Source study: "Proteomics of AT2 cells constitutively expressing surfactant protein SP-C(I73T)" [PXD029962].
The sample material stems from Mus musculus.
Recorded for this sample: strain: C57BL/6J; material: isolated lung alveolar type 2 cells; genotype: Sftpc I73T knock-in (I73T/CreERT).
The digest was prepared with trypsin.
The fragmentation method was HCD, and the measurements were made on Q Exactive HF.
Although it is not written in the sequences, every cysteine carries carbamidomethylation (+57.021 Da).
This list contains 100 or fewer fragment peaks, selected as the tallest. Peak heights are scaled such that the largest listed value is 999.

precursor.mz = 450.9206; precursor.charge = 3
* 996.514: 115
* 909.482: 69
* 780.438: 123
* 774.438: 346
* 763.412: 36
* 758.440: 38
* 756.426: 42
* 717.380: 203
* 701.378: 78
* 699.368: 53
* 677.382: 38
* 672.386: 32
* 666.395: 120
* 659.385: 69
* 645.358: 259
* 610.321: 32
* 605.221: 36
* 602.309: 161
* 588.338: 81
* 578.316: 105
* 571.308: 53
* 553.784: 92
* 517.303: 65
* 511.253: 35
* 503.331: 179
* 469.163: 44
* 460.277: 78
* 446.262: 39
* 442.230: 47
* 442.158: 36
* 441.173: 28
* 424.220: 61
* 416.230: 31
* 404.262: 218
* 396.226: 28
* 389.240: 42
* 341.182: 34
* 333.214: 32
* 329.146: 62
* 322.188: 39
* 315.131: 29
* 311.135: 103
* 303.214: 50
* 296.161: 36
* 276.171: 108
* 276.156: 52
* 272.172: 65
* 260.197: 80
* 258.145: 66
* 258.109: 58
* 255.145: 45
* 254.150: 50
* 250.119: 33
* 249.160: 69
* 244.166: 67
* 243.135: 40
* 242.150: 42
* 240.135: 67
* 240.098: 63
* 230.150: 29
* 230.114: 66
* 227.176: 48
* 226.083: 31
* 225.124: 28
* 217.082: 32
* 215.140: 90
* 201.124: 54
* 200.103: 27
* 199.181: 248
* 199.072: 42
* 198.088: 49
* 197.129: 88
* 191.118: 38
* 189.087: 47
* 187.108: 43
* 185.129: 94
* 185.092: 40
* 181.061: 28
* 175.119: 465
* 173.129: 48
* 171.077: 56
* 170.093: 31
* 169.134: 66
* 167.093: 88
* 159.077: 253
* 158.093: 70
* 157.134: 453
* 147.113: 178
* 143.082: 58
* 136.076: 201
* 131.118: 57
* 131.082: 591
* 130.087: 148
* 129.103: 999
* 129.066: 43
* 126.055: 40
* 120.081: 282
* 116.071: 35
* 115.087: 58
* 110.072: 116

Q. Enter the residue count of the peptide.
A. It contains 11 residues.

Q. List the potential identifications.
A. LLQSENYVTKR
Match confidence: confident, 99%

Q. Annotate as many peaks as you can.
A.
| m/z | ion |
|---|---|
| 175.119 | y1 |
| 303.214 | y2 |
| 404.262 | y3 |
| 503.331 | y4 |
| 666.395 | y5 |
| 780.438 | y6 |
| 909.482 | y7 |
| 996.514 | y8 |
| 227.176 | b2 |
| 571.308 | b5 |
| 158.093 | y1-NH3 |
| 763.412 | y6-NH3 |
| 553.784 | y9-H2O++ |
| 610.321 | y10-H2O++ |
| 199.181 | a2 |
| 136.076 | immonium Y |

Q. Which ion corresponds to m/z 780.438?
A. Identity of m/z 780.438: y6 - the last 6 residues (NYVTKR), charge 1+.